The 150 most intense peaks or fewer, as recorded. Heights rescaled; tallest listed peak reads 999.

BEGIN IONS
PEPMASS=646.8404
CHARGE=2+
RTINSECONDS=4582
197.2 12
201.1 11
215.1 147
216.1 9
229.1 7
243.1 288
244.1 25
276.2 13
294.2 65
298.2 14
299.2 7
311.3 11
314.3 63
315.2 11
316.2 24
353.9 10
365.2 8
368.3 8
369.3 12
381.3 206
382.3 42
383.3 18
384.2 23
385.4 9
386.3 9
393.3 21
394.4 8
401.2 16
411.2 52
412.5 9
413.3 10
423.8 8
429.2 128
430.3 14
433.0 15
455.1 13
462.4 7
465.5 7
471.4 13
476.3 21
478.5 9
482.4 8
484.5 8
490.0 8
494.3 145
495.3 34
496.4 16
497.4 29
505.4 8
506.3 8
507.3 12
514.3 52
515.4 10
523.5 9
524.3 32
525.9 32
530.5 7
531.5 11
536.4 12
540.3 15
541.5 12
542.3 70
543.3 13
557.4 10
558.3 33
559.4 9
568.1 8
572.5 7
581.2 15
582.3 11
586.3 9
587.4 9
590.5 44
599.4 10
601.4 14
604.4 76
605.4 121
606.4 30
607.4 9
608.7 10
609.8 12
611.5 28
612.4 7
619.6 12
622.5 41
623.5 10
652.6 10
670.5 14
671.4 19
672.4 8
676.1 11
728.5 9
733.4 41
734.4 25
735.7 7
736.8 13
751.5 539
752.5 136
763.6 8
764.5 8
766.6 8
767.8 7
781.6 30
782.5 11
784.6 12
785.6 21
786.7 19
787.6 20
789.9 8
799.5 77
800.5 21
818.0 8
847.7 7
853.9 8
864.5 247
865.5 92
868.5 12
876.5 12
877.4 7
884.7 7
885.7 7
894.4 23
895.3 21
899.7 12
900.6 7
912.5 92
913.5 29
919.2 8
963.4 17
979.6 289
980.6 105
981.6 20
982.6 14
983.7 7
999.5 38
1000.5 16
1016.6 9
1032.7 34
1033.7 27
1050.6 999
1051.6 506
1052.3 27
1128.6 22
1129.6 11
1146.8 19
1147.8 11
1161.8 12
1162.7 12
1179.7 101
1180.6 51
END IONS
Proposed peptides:
- IEADLEQLSFK 99%
Modifications: none; Elemental formula: C58H93N13O20; Mass error: +0.2 ppm; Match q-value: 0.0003; From protein: Transcription termination/antitermination protein NusA (nusA, Q5ZZV4); Protein positions: 62-72; Taxon: Mesomycoplasma hyopneumoniae
Peaks accounted for: a2 at 215.1 | b2 at 243.1 | y2 at 294.2 | b3 at 314.3 | y3 at 381.3 | y3 iso1 at 382.3 | b4-H2O at 411.2 | b4 at 429.2 | b4 iso1 at 430.3 | y4-H2O at 476.3 | y4 at 494.3 | y4 iso1 at 495.3 | a5 at 514.3 | b5-H2O at 524.3 | y9++ at 525.9 | b5 at 542.3 | b5 iso1 at 543.3 | y10++ at 590.5 | y5-H2O at 604.4 | y5-NH3 at 605.4 | y5-NH3 iso1 at 606.4 | y5 at 622.5 | y5 iso1 at 623.5 | y6-H2O at 733.4 | y6 at 751.5 | y6 iso1 at 752.5 | b7-H2O at 781.6 | b7-H2O iso1 at 782.5 | b7 at 799.5 | b7 iso1 at 800.5 | y7 at 864.5 | y7 iso1 at 865.5 | b8 at 912.5 | b8 iso1 at 913.5 | y8 at 979.6 | y8 iso1 at 980.6 | b9 at 999.5 | b9 iso1 at 1000.5 | y9 at 1050.6 | y9 iso1 at 1051.6 | b10-H2O at 1128.6 | y10 at 1179.7 | y10 iso1 at 1180.6

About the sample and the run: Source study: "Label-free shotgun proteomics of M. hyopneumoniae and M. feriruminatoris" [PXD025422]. Species listed for the study: Mesomycoplasma hyopneumoniae 232 and Mycoplasma feriruminatoris. Sample details: strain: 232; material: cells; medium: Hayflick medium without glucose with 0.5% sodium pyruvate; time: 48 h growth. The digestion used trypsin. Instrument and fragmentation method: LTQ Orbitrap Velos, CID. Fragment masses are of low resolution, good to about 0.5 m/z.